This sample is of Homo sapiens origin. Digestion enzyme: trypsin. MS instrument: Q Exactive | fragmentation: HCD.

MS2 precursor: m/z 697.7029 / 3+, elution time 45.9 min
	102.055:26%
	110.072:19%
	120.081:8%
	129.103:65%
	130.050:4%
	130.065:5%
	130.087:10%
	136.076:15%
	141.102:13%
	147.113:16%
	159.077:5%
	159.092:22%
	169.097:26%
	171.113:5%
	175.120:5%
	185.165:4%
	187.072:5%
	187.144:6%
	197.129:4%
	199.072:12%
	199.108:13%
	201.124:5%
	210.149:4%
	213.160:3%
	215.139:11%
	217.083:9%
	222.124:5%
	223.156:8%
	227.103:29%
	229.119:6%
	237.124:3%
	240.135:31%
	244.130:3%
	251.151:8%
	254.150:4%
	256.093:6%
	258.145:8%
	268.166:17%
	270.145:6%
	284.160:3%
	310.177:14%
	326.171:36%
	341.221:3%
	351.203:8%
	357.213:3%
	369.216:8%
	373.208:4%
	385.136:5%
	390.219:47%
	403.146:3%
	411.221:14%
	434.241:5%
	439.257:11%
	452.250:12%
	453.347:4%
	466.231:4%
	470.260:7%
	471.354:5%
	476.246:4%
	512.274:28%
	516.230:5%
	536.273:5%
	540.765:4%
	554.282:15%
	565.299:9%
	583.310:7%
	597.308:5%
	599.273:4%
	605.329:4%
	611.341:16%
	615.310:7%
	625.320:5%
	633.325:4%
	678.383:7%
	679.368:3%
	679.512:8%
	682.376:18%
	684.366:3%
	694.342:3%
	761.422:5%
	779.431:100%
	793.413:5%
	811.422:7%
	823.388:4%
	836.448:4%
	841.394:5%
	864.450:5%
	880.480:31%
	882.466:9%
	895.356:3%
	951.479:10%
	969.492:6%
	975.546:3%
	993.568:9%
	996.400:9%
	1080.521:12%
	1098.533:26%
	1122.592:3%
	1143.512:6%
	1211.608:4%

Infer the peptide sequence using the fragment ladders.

Precursor m/z 697.7029 at 3+ works out to 2090.087 Da neutral mass.

The y ladder begins at 19.018 (water plus a proton) and is read from the C-terminus:
y1 147.113: +128.095 = K
y2 310.177: +163.064 = Y
y3 411.221: +101.044 = T
y4 512.274: +101.053 = T
y5 611.341: +99.067 = V
y6 682.376: +71.035 = A
y7 779.431: +97.055 = P
y8 880.480: +101.049 = T
y9 993.568: +113.088 = L/I
From the last y ion up to MH+: 1097.53 = unidentified residues

b series, N-terminal residue first, counted from a proton (1.007):
b2 258.145: +257.138 = a gap (could be E + K, or R + T, in either order)
b ion 583.310: +325.165 = unidentified residues
b ion 811.422: +228.112 = a gap (could be D + L/I, or E + V, or M + P, in either order)
b ion 882.466: +71.044 = A
b ion 969.492: +87.026 = S
b ion 1098.533: +129.041 = E
b ion 1211.608: +113.075 = L/I

Putting the steps together: {257.138}{325.165}{228.112}ASELTPAVTTYK. This is not a full sequence. L is written for L/I.

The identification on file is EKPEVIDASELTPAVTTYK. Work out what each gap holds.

The gap of 257.138 is EK, calculated 257.138.
The gap of 325.165 is PEV, calculated 325.164.
The gap of 228.112 is ID, calculated 228.111.
Peptide mass: 2090.078 Da (calculated).

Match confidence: very high
Annotation: [(102.06, "a1"), (129.10, "y1-H2O"), (130.09, "y1-NH3"), (136.08, "immonium Y"), (147.11, "y1"), (159.08, "internal-AS"), (169.10, "b3-H2O²⁺"), (171.11, "internal-AV"), (185.17, "internal-VI-CO"), (187.07, "internal-DA"), (187.14, "internal-LT-CO"), (197.13, "internal-LT-H2O"), (199.07, "internal-SE-H2O"), (199.11, "internal-TP"), (201.12, "internal-VT"), (213.16, "internal-VI"), (215.14, "internal-LT"), (217.08, "internal-SE"), (227.10, "internal-PE"), (229.12, "internal-EV"), (240.14, "b2-H2O"), (258.15, "b2"), (268.17, "internal-PAV"), (270.15, "internal-TPA"), (310.18, "y2"), (326.17, "internal-PEV"), (369.22, "internal-TPAV"), (373.21, "internal-AVTT"), (390.22, "y7²⁺"), (403.15, "internal-DASE"), (411.22, "y3"), (439.26, "internal-PEVI"), (466.23, "b4-H2O"), (470.26, "internal-PAVTT"), (476.25, "b9-H2O²⁺"), (512.27, "y4"), (540.77, "b10-H2O²⁺"), (554.28, "internal-PEVID"), (565.30, "b5-H2O"), (583.31, "b5"), (597.31, "b11-H2O²⁺"), (611.34, "y5"), (625.32, "internal-PEVIDA"), (633.33, "internal-PAVTTY"), (678.38, "b6-H2O"), (679.37, "b6-NH3"), (682.38, "y6"), (761.42, "y7-H2O"), (779.43, "y7"), (793.41, "b7-H2O"), (811.42, "b7"), (864.45, "b8-H2O"), (880.48, "y8"), (882.47, "b8"), (951.48, "b9-H2O"), (969.49, "b9"), (975.55, "y9-H2O"), (993.57, "y9"), (1080.52, "b10-H2O"), (1098.53, "b10"), (1211.61, "b11")]